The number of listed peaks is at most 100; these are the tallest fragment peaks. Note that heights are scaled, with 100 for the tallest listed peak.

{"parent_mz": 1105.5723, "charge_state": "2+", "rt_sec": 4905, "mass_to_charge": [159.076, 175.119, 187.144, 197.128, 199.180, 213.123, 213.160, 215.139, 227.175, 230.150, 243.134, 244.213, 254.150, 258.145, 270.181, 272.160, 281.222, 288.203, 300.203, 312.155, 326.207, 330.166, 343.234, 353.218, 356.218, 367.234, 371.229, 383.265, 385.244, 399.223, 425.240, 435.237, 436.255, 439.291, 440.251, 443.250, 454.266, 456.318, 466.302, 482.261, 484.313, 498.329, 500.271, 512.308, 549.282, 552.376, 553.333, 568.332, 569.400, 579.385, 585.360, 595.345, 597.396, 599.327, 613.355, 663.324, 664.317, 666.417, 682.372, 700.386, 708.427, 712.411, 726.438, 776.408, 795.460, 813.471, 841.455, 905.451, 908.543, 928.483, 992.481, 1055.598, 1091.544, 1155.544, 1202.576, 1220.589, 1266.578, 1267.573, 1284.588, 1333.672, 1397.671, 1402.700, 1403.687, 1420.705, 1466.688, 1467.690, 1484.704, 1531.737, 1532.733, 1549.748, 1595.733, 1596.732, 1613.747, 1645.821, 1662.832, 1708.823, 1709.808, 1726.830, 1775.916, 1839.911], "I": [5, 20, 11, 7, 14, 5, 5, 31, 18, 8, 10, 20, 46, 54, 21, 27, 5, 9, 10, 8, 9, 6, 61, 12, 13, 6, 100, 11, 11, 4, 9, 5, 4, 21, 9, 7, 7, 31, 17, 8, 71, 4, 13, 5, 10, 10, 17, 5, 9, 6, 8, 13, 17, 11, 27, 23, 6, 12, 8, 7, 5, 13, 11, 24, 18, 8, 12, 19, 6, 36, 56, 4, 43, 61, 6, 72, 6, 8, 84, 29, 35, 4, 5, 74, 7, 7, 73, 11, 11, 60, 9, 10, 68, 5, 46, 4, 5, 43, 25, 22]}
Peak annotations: 175.12: y1 +R | 288.20: y2 +L | 435.24: y3 +M[Oxidation] | 549.28: y4 +N | 663.32: y5 +N | 776.41: y6 +L | 905.45: y7 +E | 992.48: y8 +S | 1155.54: y9 +Y | 1284.59: y10 +E | 1397.67: y11 +I | 1484.70: y12 +S | 1613.75: y13 +E | 1726.83: y14 +L | 1839.91: y15 +L | 215.14: b2 +IT | 272.16: b3 +G | 371.23: b4 +V | 484.31: b5 +L | 597.40: b6 +L | 726.44: b7 +E | 813.47: b8 +S | 1055.60: b10 +IE | 1775.92: b16 | 599.33: y5-CH4SO | 712.41: y6-CH4SO | 841.46: y7-CH4SO | 928.48: y8-CH4SO | 1091.54: y9-CH4SO | 1220.59: y10-CH4SO | 1266.58: y10-H2O | 1267.57: y10-NH3 | 1333.67: y11-CH4SO | 1420.71: y12-CH4SO | 1466.69: y12-H2O | 1467.69: y12-NH3 | 1549.75: y13-CH4SO | 1595.73: y13-H2O | 1596.73: y13-NH3 | 1662.83: y14-CH4SO | 1708.82: y14-H2O | 1709.81: y14-NH3 | 197.13: b2-H2O | 254.15: b3-H2O | 353.22: b4-H2O | 466.30: b5-H2O | 579.39: b6-H2O | 708.43: b7-H2O | 795.46: b8-H2O | 908.54: b9-H2O | 187.14: a2 | 343.23: a4 | 456.32: a5 | 569.40: a6 | 159.08: TG internal | 199.18: LL-CO internal | 213.16: VL internal | 227.18: LL internal | 243.13: LE internal | 258.15: TGV internal | 270.18: GVL internal | 312.16: LES-H2O internal | 330.17: LES internal | 356.22: LLE internal | 383.27: GVLL internal | 443.25: LLES internal
Putative IDs:
1. ITGVLLESIEYSELNNM[Oxidation]LR | 0.99
Mods: oxidation on M17
Elemental formula: C96H160N24O33S
Precursor error: +0.0 ppm
Bonds covered: 17 of 18
Protein match: Polyadenylate-binding protein, putative (EHI_198750, C4LWS1)

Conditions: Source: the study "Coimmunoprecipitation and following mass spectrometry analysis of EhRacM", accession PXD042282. Sample origin: Entamoeba histolytica HM-1:IMSS. Sample conditions: strain: HM-1:IMSS; material: trophozoites; genotype: empty vector (pEhEx-HA mock); treatment: DSP crosslinking; medium: BIS medium; extract: anti-HA co-immunoprecipitation eluate. The peptides come from proteins digested with trypsin. Run on Orbitrap Fusion Lumos.